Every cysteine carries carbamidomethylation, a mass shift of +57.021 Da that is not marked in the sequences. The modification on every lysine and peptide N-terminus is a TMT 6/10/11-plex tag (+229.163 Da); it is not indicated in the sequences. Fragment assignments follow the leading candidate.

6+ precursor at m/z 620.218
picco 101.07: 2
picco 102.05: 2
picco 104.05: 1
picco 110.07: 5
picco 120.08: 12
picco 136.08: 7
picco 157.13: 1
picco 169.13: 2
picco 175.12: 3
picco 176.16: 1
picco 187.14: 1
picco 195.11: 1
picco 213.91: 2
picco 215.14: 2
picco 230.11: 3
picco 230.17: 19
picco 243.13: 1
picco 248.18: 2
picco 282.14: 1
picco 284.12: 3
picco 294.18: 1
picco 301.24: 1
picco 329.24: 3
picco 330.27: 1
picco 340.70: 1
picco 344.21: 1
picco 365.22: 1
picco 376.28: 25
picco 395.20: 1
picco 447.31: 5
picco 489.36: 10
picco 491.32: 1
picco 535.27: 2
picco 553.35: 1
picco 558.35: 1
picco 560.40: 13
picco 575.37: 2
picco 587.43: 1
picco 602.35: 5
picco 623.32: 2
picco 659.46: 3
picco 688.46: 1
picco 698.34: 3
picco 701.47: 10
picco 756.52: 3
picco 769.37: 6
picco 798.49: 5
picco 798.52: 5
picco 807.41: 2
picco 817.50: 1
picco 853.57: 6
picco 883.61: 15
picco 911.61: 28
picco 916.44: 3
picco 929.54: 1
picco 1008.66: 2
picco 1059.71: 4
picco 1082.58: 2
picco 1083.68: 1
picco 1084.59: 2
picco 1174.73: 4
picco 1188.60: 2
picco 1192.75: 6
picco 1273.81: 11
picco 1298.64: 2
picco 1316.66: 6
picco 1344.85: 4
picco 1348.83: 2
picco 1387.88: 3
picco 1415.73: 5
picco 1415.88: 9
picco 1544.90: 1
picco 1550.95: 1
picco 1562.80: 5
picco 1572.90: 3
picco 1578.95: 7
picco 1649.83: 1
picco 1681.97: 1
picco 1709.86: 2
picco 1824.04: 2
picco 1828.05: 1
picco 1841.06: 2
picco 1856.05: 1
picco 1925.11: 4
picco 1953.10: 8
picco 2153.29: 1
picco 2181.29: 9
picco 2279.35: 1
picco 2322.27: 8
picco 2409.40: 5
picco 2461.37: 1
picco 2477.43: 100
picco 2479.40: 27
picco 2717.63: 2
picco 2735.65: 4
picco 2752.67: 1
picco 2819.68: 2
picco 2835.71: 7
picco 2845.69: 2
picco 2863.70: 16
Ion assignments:
911.61: b4+
376.28: y1+
230.17: intact tag
2863.70: b18+
883.61: a4+
560.40: y3+
1273.81: b8-H2O+
489.36: y2+
701.47: b2+
2835.71: a18+
1578.95: b21++
853.57: y6+
1192.75: b7+
798.52: b3+
1174.73: b7-H2O+
2735.65: b17+
756.52: y5+
659.46: y4+
1348.83: b9+
102.05: imm(E)
2717.63: b17-H2O+
101.07: imm(Q)
1008.66: b5+
2845.69: b18-H2O+
587.43: b1+
491.32: y7++
2153.29: y13-NH3+
282.14: int. PPS
365.22: int. PPVA
294.18: int. PPV
Sequence: KNPLPPSVGVVDKKEETQPPVALK (0.99)
PTMs: only the fixed ones | Chemical formula: C156[13C]20H296N35[15N]5O45 | Intensity explained: 39% | Backbone bonds with an ion: 14 of 23 | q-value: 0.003 | Neutral mass: 3715.264 Da

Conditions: Sampled organism(s): Homo sapiens. Experimental condition: material: esophageal biopsy; multiplexed: Barrett's esophagus, paired adjacent normal and non-Barrett's control biopsies. Digestion enzyme: trypsin. Spectrometer: Q Exactive HF-X. The software merged each recognised isotope cluster into one peak at charge 1.